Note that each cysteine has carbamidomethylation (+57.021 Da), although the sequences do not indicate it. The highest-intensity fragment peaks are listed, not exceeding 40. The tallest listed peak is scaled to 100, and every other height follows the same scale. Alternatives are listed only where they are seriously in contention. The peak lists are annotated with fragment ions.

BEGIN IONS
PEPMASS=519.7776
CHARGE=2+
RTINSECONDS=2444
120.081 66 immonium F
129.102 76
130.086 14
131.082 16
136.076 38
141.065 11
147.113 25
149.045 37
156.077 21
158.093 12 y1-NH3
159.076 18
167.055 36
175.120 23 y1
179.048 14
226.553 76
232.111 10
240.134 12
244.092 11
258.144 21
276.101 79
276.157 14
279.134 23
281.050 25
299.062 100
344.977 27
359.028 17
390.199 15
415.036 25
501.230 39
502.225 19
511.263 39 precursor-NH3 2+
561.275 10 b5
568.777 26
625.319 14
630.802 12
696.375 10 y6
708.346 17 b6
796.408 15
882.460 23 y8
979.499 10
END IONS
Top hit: RGEFAFVGR
Chance of being right: 80%
Precursor neutral mass: 1037.541 Da

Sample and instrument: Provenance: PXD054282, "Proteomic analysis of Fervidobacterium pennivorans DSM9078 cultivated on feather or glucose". Material from Fervidobacterium pennivorans DSM 9078 was analysed. The sample: strain: DSM 9078; genome: CP003260. Proteins were subjected to digestion with trypsin. Spectra from Orbitrap Exploris 480.